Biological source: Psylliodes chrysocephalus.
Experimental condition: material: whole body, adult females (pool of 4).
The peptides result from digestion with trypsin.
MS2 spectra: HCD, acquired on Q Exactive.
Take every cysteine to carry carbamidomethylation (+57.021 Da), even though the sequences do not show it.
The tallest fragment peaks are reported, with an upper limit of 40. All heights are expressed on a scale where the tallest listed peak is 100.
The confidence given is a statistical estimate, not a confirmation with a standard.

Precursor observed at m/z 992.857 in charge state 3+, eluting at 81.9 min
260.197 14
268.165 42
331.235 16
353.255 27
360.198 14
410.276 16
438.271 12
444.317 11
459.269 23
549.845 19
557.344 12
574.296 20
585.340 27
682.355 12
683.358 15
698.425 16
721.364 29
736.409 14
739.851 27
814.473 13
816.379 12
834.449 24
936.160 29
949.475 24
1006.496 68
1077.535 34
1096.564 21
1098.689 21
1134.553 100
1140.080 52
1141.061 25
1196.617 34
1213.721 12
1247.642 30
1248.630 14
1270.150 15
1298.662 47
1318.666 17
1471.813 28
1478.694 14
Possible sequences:
1. LGPLGFLSTEDEFVSGNN[+0.9840]GIKDQILALK - probable
PTMs: deamidation on N18; Molecular formula: C134H214N32O44; Calculated monoisotopic mass: 2975.5492 Da; Bonds covered: 13 of 27; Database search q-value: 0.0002; Source protein: Carboxylic ester hydrolase (PSYICH_LOCUS2120, A0A9P0CIA8); Location: 157-184; Organism: Psylliodes chrysocephalus; Observed mass: 2975.549 Da; Order not fixed by the main ion series: L1-G2, T9-V14, S15-N17, G19-I24, L27-K28
Assigned peaks: 260.197 y2, 268.165 b3, 331.235 y3, 410.276 a5, 438.271 b5, 444.317 y4, 549.845 y10++, 557.344 a6, 585.340 b6, 698.425 b7, 736.409 y14++, 936.160 y26+++, 1096.564 y20++, 1098.689 y10, 1140.080 y21++, 1196.617 y22++, 1213.721 y11, 1270.150 y23++, 1298.662 y24++, 1471.813 y14